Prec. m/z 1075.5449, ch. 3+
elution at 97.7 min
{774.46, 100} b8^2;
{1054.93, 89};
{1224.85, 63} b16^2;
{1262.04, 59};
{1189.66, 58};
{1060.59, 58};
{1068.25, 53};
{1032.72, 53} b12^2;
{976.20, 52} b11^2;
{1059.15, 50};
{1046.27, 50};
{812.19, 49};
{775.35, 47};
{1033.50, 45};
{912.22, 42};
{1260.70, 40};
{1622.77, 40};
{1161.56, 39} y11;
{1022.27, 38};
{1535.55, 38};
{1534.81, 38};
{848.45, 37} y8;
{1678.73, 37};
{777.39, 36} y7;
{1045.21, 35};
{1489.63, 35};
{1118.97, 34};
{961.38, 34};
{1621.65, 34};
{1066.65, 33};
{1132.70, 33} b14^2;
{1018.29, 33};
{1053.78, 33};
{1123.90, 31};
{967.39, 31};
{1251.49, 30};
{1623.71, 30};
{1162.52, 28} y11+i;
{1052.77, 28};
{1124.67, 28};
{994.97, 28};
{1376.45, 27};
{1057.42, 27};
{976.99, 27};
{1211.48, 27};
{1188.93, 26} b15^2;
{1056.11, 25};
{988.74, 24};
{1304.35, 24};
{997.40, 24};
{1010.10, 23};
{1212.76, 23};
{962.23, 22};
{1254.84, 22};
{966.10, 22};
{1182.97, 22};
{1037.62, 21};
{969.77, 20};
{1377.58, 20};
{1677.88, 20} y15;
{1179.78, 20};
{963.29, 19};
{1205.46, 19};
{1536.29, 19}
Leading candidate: (+229.16)-NEMNC(+125.05)K(+229.16)EDQFQLSLLAAMGNTQR (confidence 90%)
Elemental formula: C130[13C]8H224N36[15N]2O44S3 | Theoretical neutral mass: 3223.5830 Da | Matched intensity: 21% | Bonds covered: 6 of 22 | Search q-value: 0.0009 | Source protein: Coatomer subunit beta (Copb1, Q9JIF7) | Protein positions: 680-702

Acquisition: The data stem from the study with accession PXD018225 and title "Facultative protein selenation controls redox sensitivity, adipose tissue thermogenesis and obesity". Organism of origin: Mus musculus. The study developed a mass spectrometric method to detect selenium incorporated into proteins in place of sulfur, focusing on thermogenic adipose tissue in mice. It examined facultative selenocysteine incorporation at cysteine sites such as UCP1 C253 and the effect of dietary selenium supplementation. The enzyme used for digestion was trypsin. Instrument used: LTQ Orbitrap Velos. Fragmentation used: CID. Fragment masses are of low resolution, good to about 0.5 m/z.